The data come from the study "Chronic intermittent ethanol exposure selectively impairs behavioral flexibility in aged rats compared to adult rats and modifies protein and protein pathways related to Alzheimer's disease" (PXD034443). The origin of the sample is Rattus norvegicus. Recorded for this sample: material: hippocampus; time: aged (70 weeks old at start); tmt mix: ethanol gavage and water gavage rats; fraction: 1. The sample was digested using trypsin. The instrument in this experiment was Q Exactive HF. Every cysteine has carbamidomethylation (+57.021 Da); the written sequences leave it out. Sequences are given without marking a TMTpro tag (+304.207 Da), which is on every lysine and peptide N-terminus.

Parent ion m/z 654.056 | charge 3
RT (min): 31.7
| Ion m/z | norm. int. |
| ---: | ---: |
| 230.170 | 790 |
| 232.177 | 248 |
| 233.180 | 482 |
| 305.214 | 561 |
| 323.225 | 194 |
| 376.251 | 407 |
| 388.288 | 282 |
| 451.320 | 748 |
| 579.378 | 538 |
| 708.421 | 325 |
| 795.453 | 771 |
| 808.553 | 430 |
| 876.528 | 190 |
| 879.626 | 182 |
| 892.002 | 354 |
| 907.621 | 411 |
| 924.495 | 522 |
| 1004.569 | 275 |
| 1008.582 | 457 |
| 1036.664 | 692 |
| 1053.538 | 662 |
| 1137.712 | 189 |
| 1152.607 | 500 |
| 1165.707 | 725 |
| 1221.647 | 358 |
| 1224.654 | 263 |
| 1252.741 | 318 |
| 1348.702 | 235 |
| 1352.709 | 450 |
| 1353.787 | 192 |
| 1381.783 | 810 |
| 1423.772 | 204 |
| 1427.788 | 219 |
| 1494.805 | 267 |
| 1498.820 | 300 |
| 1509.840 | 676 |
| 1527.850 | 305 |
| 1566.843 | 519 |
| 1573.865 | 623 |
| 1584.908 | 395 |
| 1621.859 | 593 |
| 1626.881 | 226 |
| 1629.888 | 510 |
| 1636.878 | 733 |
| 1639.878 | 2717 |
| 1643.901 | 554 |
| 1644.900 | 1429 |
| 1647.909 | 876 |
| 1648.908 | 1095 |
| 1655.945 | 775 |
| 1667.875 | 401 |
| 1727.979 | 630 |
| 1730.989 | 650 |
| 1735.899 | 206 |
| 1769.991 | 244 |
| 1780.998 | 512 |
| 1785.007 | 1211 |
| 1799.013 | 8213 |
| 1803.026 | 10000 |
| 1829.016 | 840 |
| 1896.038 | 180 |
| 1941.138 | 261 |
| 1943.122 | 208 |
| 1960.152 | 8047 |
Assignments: y1+ +K 451.320; y2+ +Q 579.378; y3+ +E 708.421; y4+ +S 795.453; y5+ +E 924.495; y6+ +E 1053.538; y7+ +V 1152.607; y8+ +K 1584.908; b1+ +A 376.251; b2+ +K 808.553; b3+ +V 907.621; b4+ +E 1036.664; b5+ +E 1165.707; b6+ +S 1252.741; b7+ +E 1381.783; b8+ +Q 1509.840; a3+ 879.626; a5+ 1137.712; a7+ 1353.787; precursor+ 1960.152; whole tag 305.214
Hits:
- AKVEESEQK (prob. 99%)
Calculated monoisotopic mass: 1959.1458 Da
Intensity explained: 31%
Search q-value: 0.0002
Observed mass: 1959.146 Da
Stretches of unproven order: none